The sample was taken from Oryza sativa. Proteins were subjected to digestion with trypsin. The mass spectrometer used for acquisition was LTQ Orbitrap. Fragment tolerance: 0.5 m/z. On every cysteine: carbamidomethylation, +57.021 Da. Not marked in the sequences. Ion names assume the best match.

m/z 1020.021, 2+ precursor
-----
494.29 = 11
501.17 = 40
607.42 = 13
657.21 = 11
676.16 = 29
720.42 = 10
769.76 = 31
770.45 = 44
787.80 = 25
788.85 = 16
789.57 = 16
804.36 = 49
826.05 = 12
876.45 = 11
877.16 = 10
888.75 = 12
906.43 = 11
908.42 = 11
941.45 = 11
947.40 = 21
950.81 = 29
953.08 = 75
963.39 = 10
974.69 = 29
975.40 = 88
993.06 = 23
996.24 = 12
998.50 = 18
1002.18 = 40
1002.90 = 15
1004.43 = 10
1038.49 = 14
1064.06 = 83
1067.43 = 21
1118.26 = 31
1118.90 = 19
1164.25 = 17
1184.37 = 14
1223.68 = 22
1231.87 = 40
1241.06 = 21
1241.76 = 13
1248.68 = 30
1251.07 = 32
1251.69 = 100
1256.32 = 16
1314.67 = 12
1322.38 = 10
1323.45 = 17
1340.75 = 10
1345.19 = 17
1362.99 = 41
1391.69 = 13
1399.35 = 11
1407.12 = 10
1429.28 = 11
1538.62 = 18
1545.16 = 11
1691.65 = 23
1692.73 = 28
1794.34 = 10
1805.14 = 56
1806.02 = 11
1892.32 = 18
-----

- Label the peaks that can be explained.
  y(6) = 676.16; y(7) = 789.57; y(9) = 975.40; y(11) = 1251.69; y(14) = 1538.62; y(14)++ = 769.76; y(16)++ = 876.45; y(18)++ = 963.39; b(5) = 501.17; b(16) = 1692.73

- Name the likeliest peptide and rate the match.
  (ac)-ASSNVSTVYISVIDDVISK 99%